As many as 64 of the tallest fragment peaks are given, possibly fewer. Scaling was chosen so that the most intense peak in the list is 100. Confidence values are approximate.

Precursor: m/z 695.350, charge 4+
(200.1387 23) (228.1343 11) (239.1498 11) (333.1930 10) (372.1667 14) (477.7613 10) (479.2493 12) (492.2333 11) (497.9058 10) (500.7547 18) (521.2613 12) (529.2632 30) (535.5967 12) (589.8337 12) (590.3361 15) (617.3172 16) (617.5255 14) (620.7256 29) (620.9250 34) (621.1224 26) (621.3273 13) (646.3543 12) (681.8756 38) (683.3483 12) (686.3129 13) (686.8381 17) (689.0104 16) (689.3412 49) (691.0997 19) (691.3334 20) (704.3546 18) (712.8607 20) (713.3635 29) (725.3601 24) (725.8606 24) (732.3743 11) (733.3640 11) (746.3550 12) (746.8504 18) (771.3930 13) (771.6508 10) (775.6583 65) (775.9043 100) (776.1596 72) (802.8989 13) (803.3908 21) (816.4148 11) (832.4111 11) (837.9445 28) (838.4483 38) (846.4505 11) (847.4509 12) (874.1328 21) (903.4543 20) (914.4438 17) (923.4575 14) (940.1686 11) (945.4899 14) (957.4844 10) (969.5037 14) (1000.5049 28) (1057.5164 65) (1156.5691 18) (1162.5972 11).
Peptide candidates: {"QVEVTVHKGDQC[+57.0215]QLVGPAQSFHWK": "90%"}
Modifications: carbamidomethylation on C12; Monoisotopic mass: 2777.3708 Da; Bonds covered: 10 of 23; Protein match: Plectin (LOC113834516, A0A8C2MMF7); Neutral mass: 2777.371 Da; Order not fixed by the main ion series: Q1-V2, E3-C12, Q13-L14, F21-H22, W23-K24
Annotated peaks: a2 = 200.1387; b2 = 228.1343; y2 = 333.1930; int. SFH = 372.1667; y8-NH3^2+ = 492.2333; y8^2+ = 500.7547; y9^2+ = 529.2632; y4 = 617.3172; precursor-NH3^4+ = 691.0997; b12^2+ = 691.3334; y5 = 704.3546; b13-H2O^2+ = 746.3550; b13-NH3^2+ = 746.8504; b14-H2O^2+ = 802.8989; b14-NH3^2+ = 803.3908; y6 = 832.4111; y7 = 903.4543; y8 = 1000.5049; y9 = 1057.5164; y10 = 1156.5691

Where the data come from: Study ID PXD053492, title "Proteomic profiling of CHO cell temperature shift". Biological source: Cricetulus griseus. Digest: trypsin. Spectra from Orbitrap Eclipse, fragmentation method HCD.